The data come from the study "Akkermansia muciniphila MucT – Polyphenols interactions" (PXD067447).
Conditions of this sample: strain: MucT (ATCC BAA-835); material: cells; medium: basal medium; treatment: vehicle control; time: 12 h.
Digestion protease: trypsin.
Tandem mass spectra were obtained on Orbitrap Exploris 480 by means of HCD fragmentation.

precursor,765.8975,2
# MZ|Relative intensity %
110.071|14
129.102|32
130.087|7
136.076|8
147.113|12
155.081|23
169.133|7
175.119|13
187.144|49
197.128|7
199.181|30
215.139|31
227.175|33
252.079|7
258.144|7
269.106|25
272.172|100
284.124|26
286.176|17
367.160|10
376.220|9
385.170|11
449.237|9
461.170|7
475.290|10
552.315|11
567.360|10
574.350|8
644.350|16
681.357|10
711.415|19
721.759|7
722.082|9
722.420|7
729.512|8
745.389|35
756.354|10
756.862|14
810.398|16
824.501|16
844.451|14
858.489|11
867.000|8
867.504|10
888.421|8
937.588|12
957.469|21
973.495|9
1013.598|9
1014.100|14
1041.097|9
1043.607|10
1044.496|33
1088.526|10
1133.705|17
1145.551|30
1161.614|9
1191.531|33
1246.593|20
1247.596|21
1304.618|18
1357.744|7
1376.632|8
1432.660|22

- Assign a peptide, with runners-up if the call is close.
  LLICDEVTSGLDPR
P(correct): 99%

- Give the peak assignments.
  175.119 y1 | 199.181 a2 | 227.175 b2 | 258.144 int. SGL | 272.172 y2 | 461.170 int. ICDE | 745.389 y7 | 844.451 y8 | 973.495 y9 | 1088.526 y10 | 1191.531 y11 | 1304.618 y12
Likely interfering peptide: TLAYIKDLNEPVILHVVTQK (3+), giving 147.113 y1 | 215.139 b2 | 286.176 b3 | 376.220 y3 | 449.237 b4 | 475.290 y4 | 711.415 y6 | 824.501 y7 | 937.588 y8 | 1133.705 y10 | 1161.614 b10 | 1357.744 b12